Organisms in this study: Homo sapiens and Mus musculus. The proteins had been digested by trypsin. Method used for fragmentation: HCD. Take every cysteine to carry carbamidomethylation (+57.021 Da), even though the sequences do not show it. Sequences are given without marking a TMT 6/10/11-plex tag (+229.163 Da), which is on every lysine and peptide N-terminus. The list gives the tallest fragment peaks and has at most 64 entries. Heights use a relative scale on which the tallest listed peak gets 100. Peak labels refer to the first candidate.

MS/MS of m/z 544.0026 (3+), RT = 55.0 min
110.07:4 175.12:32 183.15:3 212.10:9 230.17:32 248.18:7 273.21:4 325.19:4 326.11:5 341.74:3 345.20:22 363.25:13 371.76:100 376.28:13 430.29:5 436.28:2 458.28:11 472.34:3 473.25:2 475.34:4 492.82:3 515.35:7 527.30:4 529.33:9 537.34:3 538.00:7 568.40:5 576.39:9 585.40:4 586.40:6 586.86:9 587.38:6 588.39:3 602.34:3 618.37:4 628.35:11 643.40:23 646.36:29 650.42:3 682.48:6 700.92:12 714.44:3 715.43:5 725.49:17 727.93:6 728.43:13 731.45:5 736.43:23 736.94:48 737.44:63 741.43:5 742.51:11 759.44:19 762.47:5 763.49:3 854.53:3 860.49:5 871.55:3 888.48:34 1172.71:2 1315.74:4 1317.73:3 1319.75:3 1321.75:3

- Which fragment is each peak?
  y1 = 175.12; intact tag = 230.17; b1 = 345.20; y4-NH3²⁺ = 363.25; y4²⁺ = 371.76; a2 = 430.29; y5²⁺ = 436.28; b2 = 458.28; y6²⁺ = 492.82; y2-NH3 = 515.35; b3-H2O = 527.30; precursor-H2O³⁺ = 538.00; y8²⁺ = 586.86; a4 = 618.37; b4-H2O = 628.35; y9²⁺ = 643.40; b4 = 646.36; y4-NH3 = 725.49; a5 = 731.45; b5-H2O = 741.43; y4 = 742.51; b5 = 759.44; y5-NH3 = 854.53; a6 = 860.49; y5 = 871.55; b6 = 888.48; y8 = 1172.71

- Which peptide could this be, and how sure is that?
  DISTLEPLKR (prob. 99%)

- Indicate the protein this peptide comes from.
  Acidic leucine-rich nuclear phosphoprotein 32 family member B (Anp32b, Q9EST5, Mus musculus), residues 102 to 111.

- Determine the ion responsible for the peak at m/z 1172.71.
  The ion at m/z 1172.71 is y8, corresponding to the last 8 residues (STLEPLKR), charge 1+.